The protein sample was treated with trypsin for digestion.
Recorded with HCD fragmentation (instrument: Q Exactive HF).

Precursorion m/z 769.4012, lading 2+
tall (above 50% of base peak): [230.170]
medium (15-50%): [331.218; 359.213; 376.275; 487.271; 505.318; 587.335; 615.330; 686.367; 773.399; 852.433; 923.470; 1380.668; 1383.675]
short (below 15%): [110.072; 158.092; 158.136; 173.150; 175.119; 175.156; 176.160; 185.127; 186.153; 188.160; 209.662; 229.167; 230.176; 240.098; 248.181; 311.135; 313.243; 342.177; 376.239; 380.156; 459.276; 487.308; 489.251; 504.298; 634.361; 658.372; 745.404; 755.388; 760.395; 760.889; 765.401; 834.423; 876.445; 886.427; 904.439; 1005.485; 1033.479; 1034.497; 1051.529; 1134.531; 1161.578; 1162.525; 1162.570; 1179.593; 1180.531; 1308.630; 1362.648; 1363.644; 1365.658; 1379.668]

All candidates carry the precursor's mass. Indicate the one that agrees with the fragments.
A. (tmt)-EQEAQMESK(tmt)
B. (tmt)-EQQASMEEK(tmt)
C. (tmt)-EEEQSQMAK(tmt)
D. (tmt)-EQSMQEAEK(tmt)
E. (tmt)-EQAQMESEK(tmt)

(B)
Match counts for b and y ions: 6 for A, 16 for B, 4 for C, 8 for D and 10 for E.

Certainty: 99%
Peak annotations:
230.170 → cleaved tag
331.218 → a1
359.213 → b1
376.275 → y1
459.276 → a2
487.271 → b2
487.308 → y2-H2O
505.318 → y2
587.335 → a3
615.330 → b3
634.361 → y3
658.372 → a4
686.367 → b4
745.404 → a5
755.388 → b5-H2O
760.395 → prec-H2O^2+
760.889 → prec-NH3^2+
765.401 → y4
773.399 → b5
834.423 → y5-H2O
852.433 → y5
876.445 → a6
886.427 → b6-H2O
904.439 → b6
923.470 → y6
1005.485 → a7
1033.479 → b7
1034.497 → y7-NH3
1051.529 → y7
1134.531 → a8
1161.578 → y8-H2O
1162.525 → b8
1162.570 → y8-NH3
1179.593 → y8